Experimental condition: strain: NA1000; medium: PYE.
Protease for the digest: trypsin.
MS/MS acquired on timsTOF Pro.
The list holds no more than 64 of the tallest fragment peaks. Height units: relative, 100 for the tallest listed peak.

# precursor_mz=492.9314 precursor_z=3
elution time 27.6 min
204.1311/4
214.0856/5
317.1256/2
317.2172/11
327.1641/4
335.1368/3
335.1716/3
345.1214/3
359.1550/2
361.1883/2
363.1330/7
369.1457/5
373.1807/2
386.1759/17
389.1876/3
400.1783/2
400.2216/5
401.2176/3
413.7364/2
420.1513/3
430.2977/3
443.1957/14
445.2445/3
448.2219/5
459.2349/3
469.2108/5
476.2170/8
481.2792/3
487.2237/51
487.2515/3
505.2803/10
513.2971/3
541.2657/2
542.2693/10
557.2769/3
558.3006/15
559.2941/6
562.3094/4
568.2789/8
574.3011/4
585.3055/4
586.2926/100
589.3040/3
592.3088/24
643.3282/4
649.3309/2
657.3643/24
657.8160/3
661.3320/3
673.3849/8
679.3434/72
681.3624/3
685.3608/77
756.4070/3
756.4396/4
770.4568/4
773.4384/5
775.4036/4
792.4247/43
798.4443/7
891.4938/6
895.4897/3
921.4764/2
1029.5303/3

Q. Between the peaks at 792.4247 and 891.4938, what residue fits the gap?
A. Spacing 99.0691 -> valine (V), residue mass 99.0684.

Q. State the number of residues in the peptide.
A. A total of 14 residues.

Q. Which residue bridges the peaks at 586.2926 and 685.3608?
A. That is a gap of 99.0682, so it matches valine (V) (residue mass 99.0684).

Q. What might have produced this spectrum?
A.
1) RNDTVVLSSGMIGK: confident, 99%

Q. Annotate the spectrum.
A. b5 at 586.2926 | b6 at 685.3608 | y7 at 679.3434 | b4 at 487.2237 | y8 at 792.4247 | a6 at 657.3643 | y6 at 592.3088 | b3 at 386.1759 | a5 at 558.3006 | y3 at 317.2172 | y5 at 505.2803 | b5-18 at 568.2789 | b7 at 798.4443 | int. SSGM at 363.1330 | y9 at 891.4938 | b4-18 at 469.2108 | y6-18 at 574.3011 | y8-17 at 775.4036 | y2 at 204.1311 | parent-17^3 at 487.2515 | b10 at 1029.5303 | y7-18 at 661.3320